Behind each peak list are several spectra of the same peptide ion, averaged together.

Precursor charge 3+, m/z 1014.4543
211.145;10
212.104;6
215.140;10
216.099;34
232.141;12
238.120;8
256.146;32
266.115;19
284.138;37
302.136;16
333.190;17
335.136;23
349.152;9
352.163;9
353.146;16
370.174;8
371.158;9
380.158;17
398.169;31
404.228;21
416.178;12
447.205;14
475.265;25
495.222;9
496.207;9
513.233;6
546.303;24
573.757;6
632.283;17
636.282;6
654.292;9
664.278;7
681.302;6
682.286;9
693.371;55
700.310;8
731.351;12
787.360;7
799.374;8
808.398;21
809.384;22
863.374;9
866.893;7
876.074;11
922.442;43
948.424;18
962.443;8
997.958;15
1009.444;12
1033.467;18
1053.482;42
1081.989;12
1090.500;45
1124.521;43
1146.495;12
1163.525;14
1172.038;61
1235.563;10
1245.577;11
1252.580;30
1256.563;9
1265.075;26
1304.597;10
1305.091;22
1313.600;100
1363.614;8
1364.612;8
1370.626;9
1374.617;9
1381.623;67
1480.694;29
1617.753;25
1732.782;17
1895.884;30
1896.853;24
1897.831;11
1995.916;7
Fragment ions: 232.14 y(2)+ +GR; 333.19 y(3)+ +T; 404.23 y(4)+ +A; 475.27 y(5)+ +A; 546.30 y(6)+ +A; 693.37 y(7)+ +F; 808.40 y(8)+ +D; 922.44 y(9)+ +N; 1053.48 y(10)+ +M; 1124.52 y(11)+ +A; 1252.58 y(12)+ +Q; 1381.62 y(13)+ +E; 1480.69 y(14)+ +V; 1617.75 y(15)+ +H; 809.38 y(15)++; 1732.78 y(16)+ +D; 866.89 y(16)++; 948.42 y(17)++ +Y; 997.96 y(18)++ +V; 1090.50 y(20)++ +NA; 1172.04 y(21)++ +Y; 1265.08 y(22)++ +W; 1313.60 y(23)++ +P; 1370.63 y(24)++ +N; 302.14 b(3)+ +EAT; 416.18 b(4)+ +N; 513.23 b(5)+ +P; 1235.56 y(12)-NH3+; 1363.61 y(13)-H2O+; 1081.99 y(20)-NH3++; 1163.53 y(21)-NH3++; 1256.56 y(22)-NH3++; 1304.60 y(23)-H2O++; 1305.09 y(23)-NH3++; 398.17 b(4)-H2O+; 495.22 b(5)-H2O+; 496.21 b(5)-NH3+; 681.30 b(6)-H2O+; 682.29 b(6)-NH3+; 212.10 internal-NP; 216.10 internal-TN; 256.15 internal-PW-CO; 284.14 internal-PW; 349.15 internal-YNA; 352.16 internal-DHV; 447.21 internal-PWY; 632.28 internal-PWYNA; 731.35 internal-PWYNAV; 1364.61 y(13)-H2O+ iso1
Possible peptides:
1. EATNPWYNAVYDHVEQAMNDFAAATGR	99%
Chemical formula: C133H189N37O44S | Calculated monoisotopic mass: 3040.3410 Da | Backbone bonds with an ion: 22 of 26

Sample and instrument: The sample was prepared from Escherichia coli. These are HCD spectra.